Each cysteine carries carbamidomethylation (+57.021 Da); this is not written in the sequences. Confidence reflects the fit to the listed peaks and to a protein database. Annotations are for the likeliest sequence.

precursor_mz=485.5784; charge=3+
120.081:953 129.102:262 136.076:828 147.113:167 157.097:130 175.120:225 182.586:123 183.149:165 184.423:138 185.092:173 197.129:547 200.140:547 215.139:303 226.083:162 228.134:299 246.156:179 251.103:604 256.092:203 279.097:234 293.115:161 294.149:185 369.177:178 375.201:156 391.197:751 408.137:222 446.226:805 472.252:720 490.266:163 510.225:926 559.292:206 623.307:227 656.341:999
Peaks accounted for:
- y1 +K, 147.113
- y2 +M[+15.9949], 294.149
- y4 +SE, 510.225
- y5 +I, 623.307
- b2 +NL, 228.134
- b3 +Y, 391.197
- b4 +V, 490.266
- y1-H2O, 129.102
- y4-CH4SO, 446.226
- b4-H2O, 472.252
- a2, 200.140
- Y immonium, 136.076
Peptide call: NLYVVNEISEM[+15.9949]K - 0.99
Molecular formula: C63H103N15O22S
Monoisotopic mass: 1453.7123 Da
Bonds covered: 7 of 11
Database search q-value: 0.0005
Neutral mass: 1453.713 Da
Order taken from the database: N1-L2, V5-E7, S9-E10

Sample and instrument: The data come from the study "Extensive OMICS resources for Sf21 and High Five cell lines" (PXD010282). The study's record names Spodoptera frugiperda and Trichoplusia ni. Cleavage enzyme: trypsin. Peaks come from MaxQuant's processed lists, in which most multiply charged fragments are given as 1+.